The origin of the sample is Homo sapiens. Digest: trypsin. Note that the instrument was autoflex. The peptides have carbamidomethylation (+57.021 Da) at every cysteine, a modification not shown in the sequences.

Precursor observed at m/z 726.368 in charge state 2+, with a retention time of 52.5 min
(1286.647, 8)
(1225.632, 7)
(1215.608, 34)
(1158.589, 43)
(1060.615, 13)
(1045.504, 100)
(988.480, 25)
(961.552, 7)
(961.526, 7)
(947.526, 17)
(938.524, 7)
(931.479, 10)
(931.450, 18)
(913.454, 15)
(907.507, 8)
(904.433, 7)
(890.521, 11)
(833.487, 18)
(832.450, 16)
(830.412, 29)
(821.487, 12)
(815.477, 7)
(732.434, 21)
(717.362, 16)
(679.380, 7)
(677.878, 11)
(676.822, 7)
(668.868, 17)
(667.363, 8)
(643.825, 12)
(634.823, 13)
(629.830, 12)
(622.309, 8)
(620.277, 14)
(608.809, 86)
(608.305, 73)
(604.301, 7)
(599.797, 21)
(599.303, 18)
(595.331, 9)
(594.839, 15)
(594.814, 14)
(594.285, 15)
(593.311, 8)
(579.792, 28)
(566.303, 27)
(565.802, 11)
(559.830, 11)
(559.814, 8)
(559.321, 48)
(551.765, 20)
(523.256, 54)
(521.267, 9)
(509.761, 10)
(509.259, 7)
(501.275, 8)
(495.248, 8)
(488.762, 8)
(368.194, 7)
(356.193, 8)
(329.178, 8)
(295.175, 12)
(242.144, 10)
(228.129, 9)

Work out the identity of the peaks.
- y6+, 521.267
- y7+ +T, 622.309
- y9+ +PI, 832.450
- y13++, 676.822
- b2+ +VQ, 228.129
- b5+ +S(ph)PK, 620.277
- b7+ +PI, 830.412
- b8+ +T, 931.450
- b9+ +G, 988.480
- b10+ +G, 1045.504
- b10++, 523.256
- b11+ +L, 1158.589
- b11++, 579.792
- b12+ +G, 1215.608
- b12++, 608.305
- b13+ +A, 1286.647
- b13++, 643.825
- y7-H2O+, 604.301
- b7-H3PO4+, 732.434
- b8-H3PO4+, 833.487
- b8-H2O+, 913.454
- b9-H3PO4+, 890.521
- b10-H3PO4+, 947.526
- b11-H3PO4+, 1060.615
- b12-H3PO4++, 559.321
- b12-H2O++, 599.303
- b12-NH3++, 599.797
- b13-H3PO4++, 594.839
- b13-H2O++, 634.823
- precursor-H2O++, 717.362
- int. ITGG, 329.178
- b12++ 13C, 608.809

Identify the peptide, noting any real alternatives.
VQS(ph)PKPITGGLGAF (99%)

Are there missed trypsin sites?
No missed cleavages.

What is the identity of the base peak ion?
Peak m/z 1045.504 -> b10+: the first 10 residues (VQSPKPITGG), charge 1+.